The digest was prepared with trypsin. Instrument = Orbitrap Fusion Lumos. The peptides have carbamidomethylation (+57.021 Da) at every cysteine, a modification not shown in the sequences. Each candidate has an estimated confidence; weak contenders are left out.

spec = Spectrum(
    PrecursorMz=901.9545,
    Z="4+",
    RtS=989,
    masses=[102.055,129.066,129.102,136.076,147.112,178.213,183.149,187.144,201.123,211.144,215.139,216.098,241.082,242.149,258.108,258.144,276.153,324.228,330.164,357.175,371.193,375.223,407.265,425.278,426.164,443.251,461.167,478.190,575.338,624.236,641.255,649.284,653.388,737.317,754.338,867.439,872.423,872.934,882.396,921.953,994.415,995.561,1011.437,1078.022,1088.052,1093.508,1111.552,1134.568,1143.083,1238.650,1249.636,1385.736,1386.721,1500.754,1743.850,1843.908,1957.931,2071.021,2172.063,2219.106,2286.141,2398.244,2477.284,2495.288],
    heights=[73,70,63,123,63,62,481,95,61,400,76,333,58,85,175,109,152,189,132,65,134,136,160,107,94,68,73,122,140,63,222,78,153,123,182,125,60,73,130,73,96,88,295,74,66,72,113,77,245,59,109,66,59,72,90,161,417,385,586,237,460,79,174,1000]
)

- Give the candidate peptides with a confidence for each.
  #1 TNFDYLQEVPILTLDVNEDFKDKYESLVEK: very high, 99%

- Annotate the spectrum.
  102.055 → immonium E
129.102 → y1-H2O
136.076 → immonium Y
147.112 → y1
183.149 → int PI-CO
187.144 → int LT-CO
201.123 → int SL
211.144 → int PI
215.139 → int LT
216.098 → b2
242.149 → int LQ
258.108 → int QE
258.144 → y2-H2O
276.153 → y2
324.228 → int PIL
330.164 → int TLD
357.175 → int QEV
371.193 → int LQE
375.223 → y3
426.164 → int FDY
443.251 → int LTLD
461.167 → b4-NH3
478.190 → b4
575.338 → y5
624.236 → b5-NH3
641.255 → b5
653.388 → int PILTLD
737.317 → b6-NH3
754.338 → b6
867.439 → y7
872.423 → y14²⁺
882.396 → b7
921.953 → y15²⁺
994.415 → b8-NH3
1011.437 → b8
1078.022 → y18-NH3²⁺
1134.568 → y19-NH3²⁺
1143.083 → y19²⁺
1238.650 → y10
1385.736 → y11
1500.754 → y12
1743.850 → y14
1957.931 → y16
2071.021 → y17
2172.063 → y18
2398.244 → y20
2477.284 → y21-H2O
2495.288 → y21

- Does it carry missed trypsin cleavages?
  The count is 2, after K21 and K23.